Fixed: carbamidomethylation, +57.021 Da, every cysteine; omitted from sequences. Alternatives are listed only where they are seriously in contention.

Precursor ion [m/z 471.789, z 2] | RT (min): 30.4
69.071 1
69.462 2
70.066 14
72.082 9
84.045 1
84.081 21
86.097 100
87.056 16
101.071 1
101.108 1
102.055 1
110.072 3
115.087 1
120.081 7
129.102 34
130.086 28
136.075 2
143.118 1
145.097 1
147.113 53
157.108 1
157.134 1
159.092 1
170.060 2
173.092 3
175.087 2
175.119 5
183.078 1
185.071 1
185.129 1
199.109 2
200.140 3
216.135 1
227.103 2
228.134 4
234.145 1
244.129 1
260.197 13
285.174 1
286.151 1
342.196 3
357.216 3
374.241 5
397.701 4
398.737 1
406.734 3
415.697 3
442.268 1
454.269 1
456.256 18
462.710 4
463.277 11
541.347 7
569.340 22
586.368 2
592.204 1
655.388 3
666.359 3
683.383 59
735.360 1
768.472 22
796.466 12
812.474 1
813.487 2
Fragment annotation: y1 147.113, y2 260.197, y3 374.241, b2 286.151, b4 456.256, b5 569.340, b5++ 285.174, b6 683.383, b6++ 342.196, b7 796.466, b7++ 398.737, y1-H2O 129.102, y1-NH3 130.086, y3-NH3 357.216, b6-NH3 666.359, a5 541.347, a6 655.388, a7 768.472, prec-NH3++ 463.277, int. AI-CO 157.134, int. AI 185.129, int. IN-CO 200.140, int. IN 228.134, imm(V) 72.082, imm(E-H2O) 84.045, imm(K-NH3) 84.081, imm(L/I) 86.097, imm(N) 87.056, imm(K) 101.108, imm(E) 102.055
Best candidate: REVAINIK 98%
Chemical formula: C41H75N13O12 | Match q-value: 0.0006 | Order not shown by the fragments: R1-E2, V3-A4

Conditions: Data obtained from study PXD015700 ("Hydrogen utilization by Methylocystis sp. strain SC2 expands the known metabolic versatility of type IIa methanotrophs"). The sample comes from Methylocystis hydrogenophila. Proteolysis was carried out with trypsin. Instrument | Q Exactive.